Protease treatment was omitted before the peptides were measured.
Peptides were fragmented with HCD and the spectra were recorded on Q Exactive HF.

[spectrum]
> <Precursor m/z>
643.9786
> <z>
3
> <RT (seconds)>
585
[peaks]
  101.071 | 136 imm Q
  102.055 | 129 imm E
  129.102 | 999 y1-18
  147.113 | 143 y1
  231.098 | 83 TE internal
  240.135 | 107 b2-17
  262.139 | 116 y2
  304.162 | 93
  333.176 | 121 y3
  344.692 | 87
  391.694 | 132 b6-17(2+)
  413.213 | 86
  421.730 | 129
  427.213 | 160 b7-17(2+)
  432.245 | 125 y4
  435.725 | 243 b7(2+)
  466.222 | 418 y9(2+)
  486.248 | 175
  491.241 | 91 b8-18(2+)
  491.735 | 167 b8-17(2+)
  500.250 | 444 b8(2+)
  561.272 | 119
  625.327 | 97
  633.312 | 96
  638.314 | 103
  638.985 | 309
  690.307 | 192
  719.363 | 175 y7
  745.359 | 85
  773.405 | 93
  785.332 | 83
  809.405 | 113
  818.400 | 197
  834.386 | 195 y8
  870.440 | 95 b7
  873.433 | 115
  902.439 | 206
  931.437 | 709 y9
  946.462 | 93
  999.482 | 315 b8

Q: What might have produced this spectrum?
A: KQREEQAEPDGTEVADK
Probability correct: 0.99

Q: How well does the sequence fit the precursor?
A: The computed m/z is 643.9765; the error is therefore +3.3 ppm.

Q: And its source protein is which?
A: Fast skeletal muscle myosin heavy chain isoform 2 (G0YU49), residues 369 to 385 (other genes whose proteins hold it: 5).